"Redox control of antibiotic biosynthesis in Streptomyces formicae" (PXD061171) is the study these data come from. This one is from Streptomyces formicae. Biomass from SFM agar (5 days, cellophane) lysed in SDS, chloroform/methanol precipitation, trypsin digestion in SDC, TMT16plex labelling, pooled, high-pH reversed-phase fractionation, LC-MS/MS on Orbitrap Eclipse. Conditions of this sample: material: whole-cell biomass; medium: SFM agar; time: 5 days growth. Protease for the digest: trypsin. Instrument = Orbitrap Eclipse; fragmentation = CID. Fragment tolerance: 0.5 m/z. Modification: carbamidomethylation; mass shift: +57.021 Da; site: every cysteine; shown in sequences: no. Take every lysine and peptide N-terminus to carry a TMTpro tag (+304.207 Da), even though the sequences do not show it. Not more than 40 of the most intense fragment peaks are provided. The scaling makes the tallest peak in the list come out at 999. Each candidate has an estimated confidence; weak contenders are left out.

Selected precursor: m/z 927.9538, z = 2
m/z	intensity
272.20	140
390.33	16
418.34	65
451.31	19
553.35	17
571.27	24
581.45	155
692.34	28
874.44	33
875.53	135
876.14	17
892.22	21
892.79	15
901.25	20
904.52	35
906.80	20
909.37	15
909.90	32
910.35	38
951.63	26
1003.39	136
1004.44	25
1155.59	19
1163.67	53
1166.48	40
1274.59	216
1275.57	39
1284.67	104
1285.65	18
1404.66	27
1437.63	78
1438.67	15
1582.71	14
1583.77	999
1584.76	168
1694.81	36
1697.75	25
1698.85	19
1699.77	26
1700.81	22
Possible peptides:
1) LYPPCGYEPSDPR | 0.90
Mods: only the fixed ones | Molecular formula: C77[13C]7H124N18[15N]2O25S | Mass error: -0.7 ppm | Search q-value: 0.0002 | From protein: Amidohydrolase-related domain-containing protein (KY5_0296c, A0A291Q1F5) | Position in protein: 164-176 | Taxon: Streptomyces formicae | Stretches of unproven order: P3-Y7, P9-D11, P12-R13
Assignments: y2 272.20; a1 390.33; b1 418.34; y5 571.27; b2 581.45; b7 1155.59; y11 1274.59; y11 M+1 1275.57; b8 1284.67; b8 M+1 1285.65; y12 1437.63; y12 M+1 1438.67; b11 1583.77; b11 M+1 1584.76